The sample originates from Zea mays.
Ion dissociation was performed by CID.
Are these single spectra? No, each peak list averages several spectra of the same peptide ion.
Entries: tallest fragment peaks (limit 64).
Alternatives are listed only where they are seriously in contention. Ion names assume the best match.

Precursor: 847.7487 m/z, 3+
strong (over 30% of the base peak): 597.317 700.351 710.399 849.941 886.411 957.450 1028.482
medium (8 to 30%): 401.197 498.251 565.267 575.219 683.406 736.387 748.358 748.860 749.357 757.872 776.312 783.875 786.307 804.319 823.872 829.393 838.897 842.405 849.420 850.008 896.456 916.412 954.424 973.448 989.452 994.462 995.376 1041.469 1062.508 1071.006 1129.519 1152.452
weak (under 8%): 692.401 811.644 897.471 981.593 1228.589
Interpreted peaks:
y9+: 957.45
y8+: 886.41
y6+: 700.35
y10+: 1028.48
b7+: 710.40
b6+: 597.32
b4+: 401.20
y11+: 1129.52
y7+: 829.39
y11++: 565.27
b9+: 896.46
b5+: 498.25
y18++: 916.41
y21++: 1071.01
b9+ iso1: 897.47
Candidate: VTAEPVIGETTEGQTAAGEPVEEAR 90%
PTMs: none
Theoretical neutral mass: 2540.2242 Da
Bond coverage: 11 of 24
Order taken from the database: V1-E4, G8-E9, T10-Q14, P20-R25